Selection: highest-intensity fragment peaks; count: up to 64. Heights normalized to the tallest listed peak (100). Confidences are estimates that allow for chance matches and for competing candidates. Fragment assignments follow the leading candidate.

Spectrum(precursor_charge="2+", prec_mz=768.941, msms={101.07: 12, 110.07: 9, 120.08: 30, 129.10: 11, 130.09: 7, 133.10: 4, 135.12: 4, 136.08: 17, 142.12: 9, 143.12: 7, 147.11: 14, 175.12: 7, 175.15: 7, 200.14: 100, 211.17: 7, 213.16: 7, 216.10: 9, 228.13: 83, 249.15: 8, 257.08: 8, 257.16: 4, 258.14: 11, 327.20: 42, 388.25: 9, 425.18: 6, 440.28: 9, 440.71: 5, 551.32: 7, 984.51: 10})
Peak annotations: y_1 147.11, y_3 388.25, y_4 551.32, y_8 984.51, b_2 228.13, b_3 327.20, b_4 440.28, y_1-H2O 129.10, y_1-NH3 130.09, y_2-H2O 257.16, y_2-NH3 258.14, a_2 200.14, LV internal 213.16, SQ internal 216.10, immonium Q 101.07, immonium F 120.08, immonium Y 136.08
Candidate: [Carbamidomethyl]-GLVLIAFSQYLQK
Chance of being right: 0.70
Precursor neutral mass: 1535.867 Da

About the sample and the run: organism=Rattus norvegicus. Sample conditions: method: nanoLC-MS/MS, data-dependent acquisition, label-free. Peptides were produced with trypsin as the protease.